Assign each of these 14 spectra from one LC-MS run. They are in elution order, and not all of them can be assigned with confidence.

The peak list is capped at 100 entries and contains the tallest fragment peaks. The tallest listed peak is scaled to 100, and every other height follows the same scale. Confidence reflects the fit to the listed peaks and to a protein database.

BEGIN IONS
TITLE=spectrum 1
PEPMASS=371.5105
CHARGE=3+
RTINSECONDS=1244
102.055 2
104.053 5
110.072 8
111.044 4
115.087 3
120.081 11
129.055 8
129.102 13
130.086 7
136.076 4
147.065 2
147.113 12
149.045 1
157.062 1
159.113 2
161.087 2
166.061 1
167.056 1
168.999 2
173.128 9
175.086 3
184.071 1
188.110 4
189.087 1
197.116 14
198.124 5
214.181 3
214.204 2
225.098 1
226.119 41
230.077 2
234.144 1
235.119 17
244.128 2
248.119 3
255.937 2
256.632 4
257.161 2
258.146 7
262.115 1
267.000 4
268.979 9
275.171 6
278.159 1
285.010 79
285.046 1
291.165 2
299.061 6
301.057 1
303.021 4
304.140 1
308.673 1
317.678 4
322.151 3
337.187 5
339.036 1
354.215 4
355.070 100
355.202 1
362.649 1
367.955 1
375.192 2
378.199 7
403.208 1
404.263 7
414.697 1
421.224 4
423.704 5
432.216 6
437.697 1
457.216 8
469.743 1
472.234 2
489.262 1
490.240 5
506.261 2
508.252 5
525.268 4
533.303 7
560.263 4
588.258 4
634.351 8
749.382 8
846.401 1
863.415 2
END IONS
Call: ARDNMFSGSK (confidence 0.90)
Chemical formula: C45H73N15O16S | Calculated monoisotopic mass: 1111.5080 Da | Mass error: +1.5 ppm | Neutral mass: 1111.510 Da | Termini: one end was not made by the enzyme
Fragment annotation: 104.053: imm. M | 120.081: imm. F | 129.102: y1-H2O+ | 130.086: y1-NH3+ | 147.113: y1+ | 234.144: y2+ | 291.165: y3+ | 378.199: y4+ | 457.216: b4+ | 525.268: y5+ | 560.263: a5+ | 588.258: b5+

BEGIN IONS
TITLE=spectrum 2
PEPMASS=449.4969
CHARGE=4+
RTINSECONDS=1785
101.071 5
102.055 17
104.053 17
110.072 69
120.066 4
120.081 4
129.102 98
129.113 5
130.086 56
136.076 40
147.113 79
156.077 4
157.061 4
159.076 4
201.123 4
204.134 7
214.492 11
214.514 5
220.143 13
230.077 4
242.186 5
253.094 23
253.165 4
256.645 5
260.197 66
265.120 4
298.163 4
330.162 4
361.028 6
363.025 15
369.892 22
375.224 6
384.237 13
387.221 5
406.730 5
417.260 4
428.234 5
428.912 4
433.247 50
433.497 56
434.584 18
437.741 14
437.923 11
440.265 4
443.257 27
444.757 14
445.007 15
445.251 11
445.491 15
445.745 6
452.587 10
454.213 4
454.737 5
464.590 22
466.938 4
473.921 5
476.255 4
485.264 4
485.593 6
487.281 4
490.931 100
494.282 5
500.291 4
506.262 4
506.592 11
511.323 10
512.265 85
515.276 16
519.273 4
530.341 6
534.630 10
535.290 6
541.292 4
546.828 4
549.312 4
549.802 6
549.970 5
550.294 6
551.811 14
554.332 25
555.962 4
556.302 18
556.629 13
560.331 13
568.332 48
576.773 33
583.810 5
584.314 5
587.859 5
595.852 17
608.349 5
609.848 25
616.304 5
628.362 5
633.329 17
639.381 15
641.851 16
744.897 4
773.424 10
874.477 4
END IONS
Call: LRNMLIRTHM(ox)HDLK at M+1 (confidence 0.98)
Chemical formula: C76H132N26O20S2 | Calculated monoisotopic mass: 1792.9553 Da | Neutral mass: 1793.958 Da (M+1 peak)
Fragment annotation: 104.053: imm. M | 110.072: imm. H | 129.102: y1-H2O+ | 129.113: imm. R | 130.086: y1-NH3+ | 147.113: y1+ | 242.186: y2-H2O+ | 253.165: b2-NH3+ | 256.645: y4++ | 260.197: y2+ | 298.163: y5-CH4SO++ | 330.162: y5++ | 375.224: y3+ | 384.237: b3+ | 428.234: b10+++ | 433.247: precursor-CH4SO++++ | 433.497: precursor-CH4SO++++ 13C | 473.921: b11+++ | 487.281: a4+ | 512.265: b12+++ | 515.276: b4+ | 551.811: y9-CH4SO++ | 568.332: b9++ | 583.810: y9++ | 584.314: y9++ 13C | 628.362: b5+ | 633.329: b10-NH3++ | 641.851: b10++

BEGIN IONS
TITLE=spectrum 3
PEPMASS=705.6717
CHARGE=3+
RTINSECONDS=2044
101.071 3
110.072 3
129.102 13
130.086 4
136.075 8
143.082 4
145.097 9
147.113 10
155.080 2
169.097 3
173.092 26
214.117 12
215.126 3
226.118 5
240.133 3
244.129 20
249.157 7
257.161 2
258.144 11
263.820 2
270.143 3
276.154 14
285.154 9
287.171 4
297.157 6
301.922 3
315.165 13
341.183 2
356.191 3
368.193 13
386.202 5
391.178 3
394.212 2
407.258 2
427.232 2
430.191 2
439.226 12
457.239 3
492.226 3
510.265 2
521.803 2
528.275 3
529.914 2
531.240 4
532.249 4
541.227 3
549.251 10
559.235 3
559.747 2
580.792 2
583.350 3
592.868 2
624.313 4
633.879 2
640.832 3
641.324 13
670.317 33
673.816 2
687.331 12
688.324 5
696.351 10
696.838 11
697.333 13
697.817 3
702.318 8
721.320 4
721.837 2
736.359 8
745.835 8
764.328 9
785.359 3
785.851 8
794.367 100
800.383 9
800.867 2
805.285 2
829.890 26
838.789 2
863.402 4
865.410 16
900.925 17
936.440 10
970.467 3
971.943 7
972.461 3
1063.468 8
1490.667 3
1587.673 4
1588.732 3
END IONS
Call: TAAAAAAPSGGGGGGEEERLEEK (confidence 0.99)
Chemical formula: C85H139N27O36 | Calculated monoisotopic mass: 2113.9876 Da | Mass error: +2.7 ppm | Neutral mass: 2113.993 Da | Termini: one end was not made by the enzyme
Fragment annotation: 129.102: y1-H2O+ | 130.086: y1-NH3+ | 143.082: int. AA | 145.097: a2+ | 147.113: y1+ | 155.080: b2-H2O+ | 169.097: int. AP | 173.092: b2+ | 214.117: int. AAA | 226.118: b3-H2O+ | 240.133: int. AAP | 244.129: b3+ | 258.144: y2-H2O+ | 276.154: y2+ | 285.154: int. AAAA | 287.171: a4+ | 297.157: b4-H2O+ | 315.165: b4+ | 368.193: b5-H2O+ | 386.202: b5+ | 439.226: b6-H2O+ | 457.239: b6+ | 510.265: b7-H2O+ | 528.275: b7+ | 673.816: y13++ | 702.318: y14++ | 745.835: y15++ | 785.359: y16-H2O++ | 785.851: y16-NH3++ | 794.367: y16++ | 829.890: y17++ | 865.410: y18++ | 900.925: y19++ | 936.440: y20++ | 971.943: y21++ | 1490.667: y15+

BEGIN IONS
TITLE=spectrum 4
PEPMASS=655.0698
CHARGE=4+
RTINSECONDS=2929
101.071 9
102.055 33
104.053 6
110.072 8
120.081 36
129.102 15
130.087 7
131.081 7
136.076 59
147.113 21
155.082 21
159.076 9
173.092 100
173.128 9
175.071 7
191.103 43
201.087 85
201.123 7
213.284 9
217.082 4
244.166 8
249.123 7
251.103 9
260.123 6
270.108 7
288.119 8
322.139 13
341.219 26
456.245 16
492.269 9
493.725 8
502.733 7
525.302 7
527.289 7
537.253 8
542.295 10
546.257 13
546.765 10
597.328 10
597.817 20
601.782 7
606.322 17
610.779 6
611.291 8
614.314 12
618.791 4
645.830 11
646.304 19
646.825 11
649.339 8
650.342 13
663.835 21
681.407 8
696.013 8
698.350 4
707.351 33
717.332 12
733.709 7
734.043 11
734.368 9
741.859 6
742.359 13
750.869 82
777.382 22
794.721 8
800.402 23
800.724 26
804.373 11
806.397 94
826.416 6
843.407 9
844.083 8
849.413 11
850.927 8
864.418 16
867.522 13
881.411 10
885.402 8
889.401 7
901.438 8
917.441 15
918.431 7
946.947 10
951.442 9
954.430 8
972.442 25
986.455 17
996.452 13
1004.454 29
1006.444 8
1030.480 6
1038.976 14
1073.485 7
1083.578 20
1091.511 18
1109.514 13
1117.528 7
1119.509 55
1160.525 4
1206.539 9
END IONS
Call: AESMLRNDSLSSDQSESVRPSPPK (confidence 0.99)
Chemical formula: C106H177N33O42S | Calculated monoisotopic mass: 2616.2450 Da | Mass error: +2.0 ppm | Neutral mass: 2616.250 Da
Fragment annotation: 101.071: imm. Q | 102.055: imm. E | 104.053: imm. M | 129.102: y1-H2O+ | 130.087: y1-NH3+ | 147.113: y1+ | 173.092: a2+ | 173.128: int. SL-CO | 175.071: int. SS | 201.087: b2+ | 201.123: int. SL | 217.082: int. ES | 244.166: y2+ | 260.123: a3+ | 270.108: b3-H2O+ | 288.119: b3+ | 341.219: y3+ | 493.725: b9-H2O++ | 502.733: b9++ | 525.302: y5+ | 542.295: y10++ | 597.817: y11-NH3++ | 606.322: y11++ | 646.304: b12++ | 663.835: y12++ | 681.407: y6+ | 696.013: y19+++ | 698.350: y13-H2O++ | 707.351: y13++ | 733.709: y20+++ | 734.043: y20+++ 13C | 741.859: y14-H2O++ | 742.359: y14-NH3++ | 750.869: y14++ | 777.382: y21+++ | 806.397: y22+++ | 849.413: y23+++ | 850.927: y16++ | 1004.454: b9+ | 1083.578: y10+ | 1117.528: b10+

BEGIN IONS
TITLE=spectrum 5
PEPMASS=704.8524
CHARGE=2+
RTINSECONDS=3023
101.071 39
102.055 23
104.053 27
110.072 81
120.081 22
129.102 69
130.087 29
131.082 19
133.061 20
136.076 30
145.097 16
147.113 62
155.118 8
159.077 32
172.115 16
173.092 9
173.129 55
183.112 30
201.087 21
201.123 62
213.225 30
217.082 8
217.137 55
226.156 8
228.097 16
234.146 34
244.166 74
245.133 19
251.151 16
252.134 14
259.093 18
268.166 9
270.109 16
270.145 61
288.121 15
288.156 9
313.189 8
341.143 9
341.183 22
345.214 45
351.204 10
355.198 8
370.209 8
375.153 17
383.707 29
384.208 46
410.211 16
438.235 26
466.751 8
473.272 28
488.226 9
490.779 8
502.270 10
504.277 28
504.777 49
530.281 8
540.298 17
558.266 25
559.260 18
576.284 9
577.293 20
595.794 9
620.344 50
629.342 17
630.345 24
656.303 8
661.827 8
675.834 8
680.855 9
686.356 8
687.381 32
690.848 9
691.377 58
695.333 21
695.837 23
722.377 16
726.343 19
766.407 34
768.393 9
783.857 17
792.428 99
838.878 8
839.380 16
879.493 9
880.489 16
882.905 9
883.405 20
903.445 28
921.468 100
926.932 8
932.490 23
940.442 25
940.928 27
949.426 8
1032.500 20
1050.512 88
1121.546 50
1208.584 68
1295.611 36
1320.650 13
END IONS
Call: LSSAEETAFQTPK (confidence 0.99)
Chemical formula: C61H97N15O23 | Calculated monoisotopic mass: 1407.6882 Da | Mass error: +1.5 ppm | Neutral mass: 1407.690 Da
Fragment annotation: 101.071: imm. Q | 102.055: imm. E | 120.081: imm. F | 129.102: y1-H2O+ | 130.087: y1-NH3+ | 131.082: int. SA-CO | 145.097: int. TA-CO | 147.113: y1+ | 159.077: int. SA | 173.092: int. TA | 173.129: a2+ | 183.112: b2-H2O+ | 201.087: int. AE | 201.123: b2+ | 226.156: y2-H2O+ | 244.166: y2+ | 259.093: int. EE | 270.109: int. SAE-H2O | 270.145: b3-H2O+ | 288.121: int. SAE | 288.156: b3+ | 341.183: b4-H2O+ | 345.214: y3+ | 375.153: int. SSAE | 473.272: y4+ | 595.794: y11-H2O++ | 620.344: y5+ | 691.377: y6+ | 792.428: y7+ | 921.468: y8+ | 1032.500: y9-H2O+ | 1050.512: y9+ | 1121.546: y10+ | 1208.584: y11+ | 1295.611: y12+

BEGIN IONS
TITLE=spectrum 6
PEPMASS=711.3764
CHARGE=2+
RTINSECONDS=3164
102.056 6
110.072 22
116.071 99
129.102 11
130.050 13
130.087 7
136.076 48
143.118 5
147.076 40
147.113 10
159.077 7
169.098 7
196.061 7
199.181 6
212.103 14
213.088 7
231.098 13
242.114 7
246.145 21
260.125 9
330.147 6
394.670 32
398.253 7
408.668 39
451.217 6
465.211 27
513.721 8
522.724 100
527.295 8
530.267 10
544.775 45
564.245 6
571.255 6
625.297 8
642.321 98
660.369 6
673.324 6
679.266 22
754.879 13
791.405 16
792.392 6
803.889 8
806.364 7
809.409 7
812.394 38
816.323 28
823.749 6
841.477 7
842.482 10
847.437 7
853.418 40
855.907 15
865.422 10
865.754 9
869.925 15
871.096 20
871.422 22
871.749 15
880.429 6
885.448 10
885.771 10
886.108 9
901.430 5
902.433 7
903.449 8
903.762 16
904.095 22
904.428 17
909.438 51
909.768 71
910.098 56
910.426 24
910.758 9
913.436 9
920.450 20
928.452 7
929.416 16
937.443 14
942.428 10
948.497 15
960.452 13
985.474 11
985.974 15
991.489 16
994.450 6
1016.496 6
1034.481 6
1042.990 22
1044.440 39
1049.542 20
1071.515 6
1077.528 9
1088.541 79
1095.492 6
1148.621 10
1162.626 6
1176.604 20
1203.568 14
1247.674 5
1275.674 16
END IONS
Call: TGTLTTNRMTVVQ (confidence 0.90)
Chemical formula: C58H104N18O21S | Calculated monoisotopic mass: 1420.7344 Da | Mass error: +2.7 ppm | Neutral mass: 1420.738 Da | Termini: one end was not made by the enzyme
Fragment annotation: 130.050: y1-NH3+ | 147.076: y1+ | 159.077: b2+ | 242.114: b3-H2O+ | 246.145: y2+ | 260.125: b3+ | 530.267: b10-H2O++ | 948.497: y8+ | 1049.542: y9+ | 1077.528: b10+ | 1162.626: y10+ | 1176.604: b11+ | 1247.674: a12+ | 1275.674: b12+

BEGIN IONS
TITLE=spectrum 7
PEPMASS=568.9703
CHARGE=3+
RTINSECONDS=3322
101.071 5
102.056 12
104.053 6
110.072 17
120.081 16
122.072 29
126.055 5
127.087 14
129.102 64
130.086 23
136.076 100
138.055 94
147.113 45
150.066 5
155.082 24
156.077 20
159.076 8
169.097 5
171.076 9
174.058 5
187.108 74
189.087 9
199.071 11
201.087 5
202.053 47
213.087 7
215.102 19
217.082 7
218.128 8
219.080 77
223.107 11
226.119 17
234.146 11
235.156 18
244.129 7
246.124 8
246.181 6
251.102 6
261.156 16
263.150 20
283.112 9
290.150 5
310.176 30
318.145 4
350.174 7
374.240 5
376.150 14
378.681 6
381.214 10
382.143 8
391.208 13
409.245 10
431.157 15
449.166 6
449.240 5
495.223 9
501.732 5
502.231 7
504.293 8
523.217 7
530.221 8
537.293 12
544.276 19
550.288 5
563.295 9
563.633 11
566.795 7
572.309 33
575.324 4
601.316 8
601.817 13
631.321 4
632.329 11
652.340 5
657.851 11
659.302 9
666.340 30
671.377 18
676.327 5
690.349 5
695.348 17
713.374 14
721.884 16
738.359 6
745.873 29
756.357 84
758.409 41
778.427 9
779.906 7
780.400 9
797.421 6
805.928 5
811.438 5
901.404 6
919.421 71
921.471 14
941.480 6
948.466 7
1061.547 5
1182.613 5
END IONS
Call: ELKSGGANTQVTEKNK at M+1 (confidence 0.35)
Neutral mass: 1703.889 Da (M+1 peak)
Fragment annotation: 101.071: imm. Q | 102.056: a1+ | 129.102: y1-H2O+ | 130.086: y1-NH3+ | 147.113: y1+ | 244.129: y2-NH3+ | 261.156: y2+ | 310.176: y5++ | 566.795: y10++ | 572.309: b6+ | 713.374: b14-H2O++ | 1061.547: y9+

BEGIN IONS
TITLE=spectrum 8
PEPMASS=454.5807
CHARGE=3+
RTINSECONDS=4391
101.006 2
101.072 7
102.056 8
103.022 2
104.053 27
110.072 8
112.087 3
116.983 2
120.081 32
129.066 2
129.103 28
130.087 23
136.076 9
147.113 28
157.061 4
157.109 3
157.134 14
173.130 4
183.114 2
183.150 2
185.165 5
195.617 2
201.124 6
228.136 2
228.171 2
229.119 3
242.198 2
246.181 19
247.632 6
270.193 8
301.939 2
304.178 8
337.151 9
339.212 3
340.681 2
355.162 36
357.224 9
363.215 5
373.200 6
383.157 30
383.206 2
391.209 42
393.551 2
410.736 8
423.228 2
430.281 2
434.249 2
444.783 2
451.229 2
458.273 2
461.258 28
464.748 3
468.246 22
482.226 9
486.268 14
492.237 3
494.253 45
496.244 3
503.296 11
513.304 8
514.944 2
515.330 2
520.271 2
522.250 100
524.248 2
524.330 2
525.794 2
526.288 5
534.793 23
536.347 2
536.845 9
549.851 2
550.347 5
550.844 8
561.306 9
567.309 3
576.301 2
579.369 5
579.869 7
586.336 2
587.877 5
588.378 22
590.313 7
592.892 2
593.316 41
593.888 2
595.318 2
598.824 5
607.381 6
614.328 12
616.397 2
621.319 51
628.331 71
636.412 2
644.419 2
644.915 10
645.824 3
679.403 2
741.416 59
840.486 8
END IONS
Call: RFSMVIDN(-nh3)GIVK (confidence 0.70)
Neutral mass: 1360.720 Da
Fragment annotation: 104.053: imm. M | 112.087: imm. R-NH3 | 120.081: imm. F | 129.103: y1-H2O+ | 130.087: y1-NH3+ | 147.113: y1+ | 201.124: int. ID-CO | 228.171: y2-H2O+ | 229.119: int. ID | 246.181: y2+ | 304.178: b2+ | 363.215: a3+ | 373.200: b3-H2O+ | 383.157: int. IDN(-nh3)G | 391.209: b3+ | 486.268: y9++ | 494.253: a4+ | 513.304: y5+ | 522.250: b4+ | 621.319: b5+ | 628.331: y6+ | 741.416: y7+ | 840.486: y8+

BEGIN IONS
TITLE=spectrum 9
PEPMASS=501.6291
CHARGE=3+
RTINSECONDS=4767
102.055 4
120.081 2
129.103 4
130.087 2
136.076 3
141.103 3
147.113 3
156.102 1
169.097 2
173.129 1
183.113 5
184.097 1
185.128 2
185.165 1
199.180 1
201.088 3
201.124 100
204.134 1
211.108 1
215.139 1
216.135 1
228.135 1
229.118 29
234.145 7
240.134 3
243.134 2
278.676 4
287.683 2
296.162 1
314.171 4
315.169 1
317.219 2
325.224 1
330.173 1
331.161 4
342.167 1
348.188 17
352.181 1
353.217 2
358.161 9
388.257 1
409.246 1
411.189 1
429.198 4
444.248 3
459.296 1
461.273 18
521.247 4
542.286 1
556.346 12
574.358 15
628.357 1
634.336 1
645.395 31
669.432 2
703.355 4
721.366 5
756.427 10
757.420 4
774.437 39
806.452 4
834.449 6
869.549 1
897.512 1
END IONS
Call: RYNSLSILPAALGK (confidence 0.90)
Chemical formula: C68H115N19O19 | Calculated monoisotopic mass: 1501.8617 Da | Mass error: +2.5 ppm | Neutral mass: 1501.865 Da
Fragment annotation: 129.103: y1-H2O+ | 130.087: y1-NH3+ | 136.076: imm. Y | 147.113: y1+ | 204.134: y2+ | 278.676: y6++ | 317.219: y3+ | 352.181: b6-H2O++ | 388.257: y4+ | 459.296: y5+ | 521.247: b4+ | 556.346: y6+ | 634.336: b5+ | 669.432: y7+ | 703.355: b6-H2O+ | 721.366: b6+ | 806.452: a7+ | 834.449: b7+ | 869.549: y9+

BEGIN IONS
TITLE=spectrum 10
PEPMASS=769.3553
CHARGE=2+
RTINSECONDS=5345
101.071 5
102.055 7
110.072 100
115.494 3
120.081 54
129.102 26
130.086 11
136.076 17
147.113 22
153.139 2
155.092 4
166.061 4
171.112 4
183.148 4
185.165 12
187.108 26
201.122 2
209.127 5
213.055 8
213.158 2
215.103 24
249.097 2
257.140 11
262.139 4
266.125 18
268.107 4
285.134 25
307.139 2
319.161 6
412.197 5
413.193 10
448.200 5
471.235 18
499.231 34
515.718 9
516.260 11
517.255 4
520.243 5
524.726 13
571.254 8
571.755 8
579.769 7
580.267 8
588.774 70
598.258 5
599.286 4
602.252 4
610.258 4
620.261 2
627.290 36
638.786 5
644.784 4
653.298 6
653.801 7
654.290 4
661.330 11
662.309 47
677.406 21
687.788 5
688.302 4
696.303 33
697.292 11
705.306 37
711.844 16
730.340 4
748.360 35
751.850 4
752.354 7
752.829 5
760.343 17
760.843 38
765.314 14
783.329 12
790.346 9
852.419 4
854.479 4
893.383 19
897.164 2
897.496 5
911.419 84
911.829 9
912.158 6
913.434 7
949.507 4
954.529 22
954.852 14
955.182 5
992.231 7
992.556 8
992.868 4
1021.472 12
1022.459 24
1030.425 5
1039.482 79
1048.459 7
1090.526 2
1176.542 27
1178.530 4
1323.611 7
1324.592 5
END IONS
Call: DVFHQYSGREGDK (confidence 0.99)
Chemical formula: C66H96N20O23 | Calculated monoisotopic mass: 1536.6957 Da | Mass error: +0.2 ppm | Neutral mass: 1536.696 Da | Termini: one end was not made by the enzyme
Fragment annotation: 101.071: imm. Q | 102.055: imm. E | 110.072: imm. H | 120.081: imm. F | 129.102: y1-H2O+ | 130.086: y1-NH3+ | 136.076: imm. Y | 147.113: y1+ | 187.108: a2+ | 215.103: b2+ | 257.140: int. FH-CO | 262.139: y2+ | 266.125: int. HQ | 285.134: int. FH | 319.161: y3+ | 413.193: int. FHQ | 448.200: y4+ | 471.235: a4+ | 499.231: b4+ | 520.243: y9++ | 579.769: y10-H2O++ | 580.267: y10-NH3++ | 588.774: y10++ | 610.258: b5-NH3+ | 627.290: b5+ | 638.786: b11++ | 653.298: y11-H2O++ | 653.801: y11-NH3++ | 661.330: y6+ | 662.309: y11++ | 687.788: b12-NH3++ | 696.303: b12++ | 711.844: y12++ | 730.340: y7-H2O+ | 748.360: y7+ | 760.343: precursor-H2O++ | 760.843: precursor-NH3++ | 790.346: b6+ | 911.419: y8+ | 1021.472: y9-H2O+ | 1022.459: y9-NH3+ | 1039.482: y9+ | 1176.542: y10+ | 1323.611: y11+

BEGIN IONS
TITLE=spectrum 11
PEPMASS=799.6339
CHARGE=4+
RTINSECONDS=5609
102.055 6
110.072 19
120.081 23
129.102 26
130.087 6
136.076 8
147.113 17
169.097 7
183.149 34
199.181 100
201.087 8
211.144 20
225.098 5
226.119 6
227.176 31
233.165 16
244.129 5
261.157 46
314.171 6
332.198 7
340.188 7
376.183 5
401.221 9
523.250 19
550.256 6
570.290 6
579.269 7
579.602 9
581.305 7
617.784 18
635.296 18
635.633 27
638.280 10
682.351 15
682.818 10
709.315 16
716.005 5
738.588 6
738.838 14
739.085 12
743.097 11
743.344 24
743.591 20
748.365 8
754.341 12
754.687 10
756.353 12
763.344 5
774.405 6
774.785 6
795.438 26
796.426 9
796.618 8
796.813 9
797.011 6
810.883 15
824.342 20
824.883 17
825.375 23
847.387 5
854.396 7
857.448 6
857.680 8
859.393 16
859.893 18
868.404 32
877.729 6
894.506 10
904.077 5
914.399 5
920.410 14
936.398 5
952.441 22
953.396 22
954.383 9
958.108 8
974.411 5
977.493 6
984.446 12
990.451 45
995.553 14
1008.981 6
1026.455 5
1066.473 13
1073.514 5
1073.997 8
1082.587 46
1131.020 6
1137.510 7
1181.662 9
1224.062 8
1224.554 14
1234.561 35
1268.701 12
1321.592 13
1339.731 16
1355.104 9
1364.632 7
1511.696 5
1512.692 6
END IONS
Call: LLPLEEYYRFHEFHSPALEDADFDNK (confidence 0.99)
Chemical formula: C148H207N35O45 | Calculated monoisotopic mass: 3194.4985 Da | Mass error: +2.5 ppm | Neutral mass: 3194.506 Da
Fragment annotation: 102.055: imm. E | 110.072: imm. H | 120.081: imm. F | 129.102: y1-H2O+ | 130.087: y1-NH3+ | 136.076: imm. Y | 147.113: y1+ | 199.181: a2+ | 227.176: b2+ | 244.129: y2-NH3+ | 261.157: y2+ | 314.171: int. ALE | 340.188: int. PLE | 376.183: y3+ | 523.250: y4+ | 617.784: y11++ | 638.280: y5+ | 709.315: y6+ | 824.342: y7+ | 920.410: y22+++ | 953.396: y8+ | 958.108: y23+++ | 990.451: y24+++ | 1066.473: y9+ | 1137.510: y10+ | 1234.561: y11+ | 1321.592: y12+

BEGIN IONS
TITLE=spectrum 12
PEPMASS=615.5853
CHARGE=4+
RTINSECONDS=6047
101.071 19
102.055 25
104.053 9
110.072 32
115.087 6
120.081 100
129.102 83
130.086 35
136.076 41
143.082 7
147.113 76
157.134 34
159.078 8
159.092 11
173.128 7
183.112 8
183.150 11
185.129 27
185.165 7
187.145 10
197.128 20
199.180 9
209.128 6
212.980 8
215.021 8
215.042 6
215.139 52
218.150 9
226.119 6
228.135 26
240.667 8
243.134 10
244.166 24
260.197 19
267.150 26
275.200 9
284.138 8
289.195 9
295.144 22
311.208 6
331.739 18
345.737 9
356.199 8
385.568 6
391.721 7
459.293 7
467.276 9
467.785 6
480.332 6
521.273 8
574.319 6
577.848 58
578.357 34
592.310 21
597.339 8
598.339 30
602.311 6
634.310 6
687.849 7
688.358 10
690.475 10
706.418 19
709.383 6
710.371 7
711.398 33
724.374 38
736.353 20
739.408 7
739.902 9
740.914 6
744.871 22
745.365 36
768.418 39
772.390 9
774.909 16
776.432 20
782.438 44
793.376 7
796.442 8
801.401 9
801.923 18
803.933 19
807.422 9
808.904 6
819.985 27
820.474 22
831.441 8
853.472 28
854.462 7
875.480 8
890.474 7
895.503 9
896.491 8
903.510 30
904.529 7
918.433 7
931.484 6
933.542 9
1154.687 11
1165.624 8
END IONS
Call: (carb)-APRMVLAAAGGVEHQQLLDLAQK (confidence 0.30)
Neutral mass: 2458.312 Da
Fragment annotation: 101.071: imm. Q | 102.055: imm. E | 104.053: imm. M | 110.072: imm. H | 129.102: y1-H2O+ | 130.086: y1-NH3+ | 147.113: y1+ | 356.199: b6++ | 391.721: b7++ | 459.293: y4+ | 574.319: y5+ | 597.339: y10++ | 711.398: b6+ | 739.902: y13++ | 768.418: y14++ | 782.438: b7+ | 803.933: y15++ | 853.472: b8+

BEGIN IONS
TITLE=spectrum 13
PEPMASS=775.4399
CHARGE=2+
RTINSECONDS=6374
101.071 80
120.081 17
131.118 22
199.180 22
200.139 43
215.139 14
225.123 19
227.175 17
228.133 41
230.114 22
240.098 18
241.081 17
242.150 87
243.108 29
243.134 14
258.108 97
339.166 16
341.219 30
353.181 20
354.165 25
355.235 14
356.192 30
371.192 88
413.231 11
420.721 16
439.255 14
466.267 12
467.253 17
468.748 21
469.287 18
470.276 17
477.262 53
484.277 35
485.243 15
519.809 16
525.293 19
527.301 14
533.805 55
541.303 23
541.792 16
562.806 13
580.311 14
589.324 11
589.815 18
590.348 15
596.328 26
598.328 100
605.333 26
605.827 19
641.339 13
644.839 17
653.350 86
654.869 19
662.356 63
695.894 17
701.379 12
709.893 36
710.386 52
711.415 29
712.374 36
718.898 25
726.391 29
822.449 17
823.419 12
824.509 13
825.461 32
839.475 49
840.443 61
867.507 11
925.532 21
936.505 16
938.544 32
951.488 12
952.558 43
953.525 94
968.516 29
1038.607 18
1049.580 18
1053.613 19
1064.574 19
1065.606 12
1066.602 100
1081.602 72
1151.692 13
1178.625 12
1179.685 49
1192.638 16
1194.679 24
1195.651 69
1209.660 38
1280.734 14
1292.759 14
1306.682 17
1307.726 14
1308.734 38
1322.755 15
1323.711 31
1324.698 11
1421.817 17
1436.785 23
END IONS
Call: no peptide assigned
Neutral mass: 1548.865 Da

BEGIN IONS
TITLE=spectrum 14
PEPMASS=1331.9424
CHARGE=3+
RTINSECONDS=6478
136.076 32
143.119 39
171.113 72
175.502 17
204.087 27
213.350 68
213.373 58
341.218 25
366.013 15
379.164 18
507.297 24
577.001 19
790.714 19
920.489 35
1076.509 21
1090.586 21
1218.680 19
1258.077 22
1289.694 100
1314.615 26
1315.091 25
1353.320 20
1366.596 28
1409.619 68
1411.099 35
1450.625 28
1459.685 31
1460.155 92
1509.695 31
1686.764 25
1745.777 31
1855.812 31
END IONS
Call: GILGYTEDQVVSCDFNSN(deam)SHSSTFDAGAGIALNDNFVK (confidence 0.35) / GILGYTEDQVVSCDFN(deam)SNSHSSTFDAGAGIALNDNFVK (confidence 0.35) / GILGYTEDQ(deam)VVSCDFNSNSHSSTFDAGAGIALNDNFVK (confidence 0.20)
Localization is not certain.
Neutral mass: 3992.805 Da
Fragment annotation, taking the likeliest candidate: 136.076: imm. Y | 143.119: a2+ | 171.113: b2+ | 341.218: b4+ | 507.297: y4+ | 920.489: y8+ | 1076.509: b10+ | 1090.586: y10+ | 1289.694: y13+ | 1315.091: y25++ | 1366.596: y26++ | 1450.625: y28-H2O++ | 1686.764: b33++ | 1745.777: y33++ | 1855.812: y35++

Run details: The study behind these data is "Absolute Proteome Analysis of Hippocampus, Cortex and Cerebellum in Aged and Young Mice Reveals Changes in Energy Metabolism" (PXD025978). The material is from Mus musculus. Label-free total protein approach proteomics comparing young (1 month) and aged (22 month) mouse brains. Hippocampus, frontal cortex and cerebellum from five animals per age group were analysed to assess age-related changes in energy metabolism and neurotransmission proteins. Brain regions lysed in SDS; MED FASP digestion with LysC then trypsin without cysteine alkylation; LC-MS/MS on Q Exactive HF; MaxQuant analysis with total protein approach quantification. The sample: strain: C57BL/10J; extract: SDS lysate, MED FASP LysC and trypsin digest. Proteolysis was carried out with trypsin. The instrument was Q Exactive HF, and the fragmentation method was HCD.